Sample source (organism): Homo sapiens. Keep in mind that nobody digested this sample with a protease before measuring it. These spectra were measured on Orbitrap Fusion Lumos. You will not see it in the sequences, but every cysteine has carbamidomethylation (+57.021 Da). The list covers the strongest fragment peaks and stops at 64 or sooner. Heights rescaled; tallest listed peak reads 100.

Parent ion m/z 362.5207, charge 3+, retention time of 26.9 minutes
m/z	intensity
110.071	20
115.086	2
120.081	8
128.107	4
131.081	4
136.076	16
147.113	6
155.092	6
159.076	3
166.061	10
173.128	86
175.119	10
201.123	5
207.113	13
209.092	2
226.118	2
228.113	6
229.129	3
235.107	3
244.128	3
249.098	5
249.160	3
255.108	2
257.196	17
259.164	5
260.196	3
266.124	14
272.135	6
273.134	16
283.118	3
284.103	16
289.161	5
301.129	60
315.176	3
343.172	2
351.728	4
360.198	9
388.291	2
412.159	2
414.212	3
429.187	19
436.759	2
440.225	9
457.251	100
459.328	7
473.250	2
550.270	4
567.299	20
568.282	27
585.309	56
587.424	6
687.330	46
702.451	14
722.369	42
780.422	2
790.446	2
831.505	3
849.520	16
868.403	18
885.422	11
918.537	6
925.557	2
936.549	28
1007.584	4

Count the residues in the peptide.
9 amino acid residues.

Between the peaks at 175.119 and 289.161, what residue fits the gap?
The residue matching the gap of 114.042 is asparagine (N), residue mass 114.043.

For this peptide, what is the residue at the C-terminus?
Arginine [R].

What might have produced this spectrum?
SLYHQPANR
How sure: 0.99

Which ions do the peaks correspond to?
457.251 y4
173.128 a2
301.129 internal YH
585.309 y5
722.369 y6
568.282 y5-NH3
110.071 Imm-H
429.187 internal YHQ
868.403 y7-NH3
273.134 internal YH-CO
136.076 Imm-Y
266.124 internal HQ
175.119 y1
440.225 y4-NH3
360.198 y3
272.135 y2-NH3
201.123 b2
289.161 y2
414.212 internal LYH
229.129 y4²⁺
226.118 internal QP
343.172 y3-NH3

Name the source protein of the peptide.
Protein PALS1 (PALS1, Q8N3R9), residues 470 to 478.

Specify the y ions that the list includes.
y1, y2, y3, y4, y5 and y6.